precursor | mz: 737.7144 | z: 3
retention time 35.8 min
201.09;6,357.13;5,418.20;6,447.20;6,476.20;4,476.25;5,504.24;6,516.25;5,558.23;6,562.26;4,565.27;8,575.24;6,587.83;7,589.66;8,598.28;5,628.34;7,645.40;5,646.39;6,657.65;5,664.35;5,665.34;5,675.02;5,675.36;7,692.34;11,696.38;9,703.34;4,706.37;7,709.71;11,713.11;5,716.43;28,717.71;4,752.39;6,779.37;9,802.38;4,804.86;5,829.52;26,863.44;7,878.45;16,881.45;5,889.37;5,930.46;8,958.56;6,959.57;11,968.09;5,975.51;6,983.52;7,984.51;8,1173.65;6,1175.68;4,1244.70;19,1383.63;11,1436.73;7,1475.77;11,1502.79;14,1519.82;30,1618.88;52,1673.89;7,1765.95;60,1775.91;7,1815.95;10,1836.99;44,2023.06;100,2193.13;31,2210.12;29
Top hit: STGEAFVQFASQEIAEK[Carbamidomethyl]ALK
Confidence: 40%
Other contenders: STGEAFVQFASQEIAE[Carbamidomethyl]KALK 25%
These differ only in where the modification sits.
Identified fragments (first sequence): 2023.06 [y18], 1765.95 [y15], 1618.88 [y14], 1836.99 [y16], 1519.82 [y13], 716.43 [y6], 829.52 [y7], 1244.70 [y11], 1502.79 [y13-17], 696.38 [y12^2+], 675.36 [y18^3+ M+1], 983.52 [y17^2+], 575.24 [b6-18], 958.56 [y8], 1173.65 [y10], 201.09 [int(EA)], 675.02 [y18^3+], 645.40 [y5], 802.38 [b8-18]

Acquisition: Species of origin: Mus musculus. The sample: material: bone marrow myeloma cells; treatment: immunoprecipitation with anti-YBX1 antibody; extract: YBX1 immunoprecipitate, in-gel trypsin digest. Digestion was done with trypsin. Tandem mass spectra were obtained on Q Exactive HF by means of CID fragmentation.